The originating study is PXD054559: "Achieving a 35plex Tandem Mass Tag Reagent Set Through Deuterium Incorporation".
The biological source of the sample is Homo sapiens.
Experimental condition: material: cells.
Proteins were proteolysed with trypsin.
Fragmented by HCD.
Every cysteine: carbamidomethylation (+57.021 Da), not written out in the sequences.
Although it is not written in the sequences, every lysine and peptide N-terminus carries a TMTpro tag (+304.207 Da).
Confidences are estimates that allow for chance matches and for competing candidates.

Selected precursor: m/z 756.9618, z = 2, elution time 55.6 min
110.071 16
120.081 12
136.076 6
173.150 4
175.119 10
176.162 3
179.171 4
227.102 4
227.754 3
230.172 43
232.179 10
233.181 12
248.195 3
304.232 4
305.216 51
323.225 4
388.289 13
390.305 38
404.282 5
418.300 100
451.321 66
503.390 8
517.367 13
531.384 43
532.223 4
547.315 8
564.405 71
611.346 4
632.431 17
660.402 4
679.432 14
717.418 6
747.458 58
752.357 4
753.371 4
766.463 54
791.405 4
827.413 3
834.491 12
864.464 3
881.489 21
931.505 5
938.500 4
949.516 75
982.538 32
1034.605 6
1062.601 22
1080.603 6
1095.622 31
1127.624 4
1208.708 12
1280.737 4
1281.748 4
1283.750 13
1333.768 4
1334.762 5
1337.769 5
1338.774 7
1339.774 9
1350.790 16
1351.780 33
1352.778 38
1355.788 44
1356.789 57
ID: LLTDSDLK (confidence 0.99)
Chemical formula: C55[13C]14H119N11[15N]4O21 | Mass error: +2.3 ppm | Intensity explained: 60% | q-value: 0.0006 | Organism: Homo sapiens | Observed mass: 1511.909 Da | Stretches of unproven order: none
Identified fragments: whole tag at 305.216, a1 at 390.305, b1 at 418.300, y1 at 451.321, a2 at 503.390, b2 at 531.384, y2 at 564.405, b3 at 632.431, y3 at 679.432, b4 at 747.458, y4 at 766.463, b5 at 834.491, y5-NH3 at 864.464, y5 at 881.489, b6-H2O at 931.505, b6 at 949.516, y6 at 982.538, a7 at 1034.605, b7 at 1062.601, y7 at 1095.622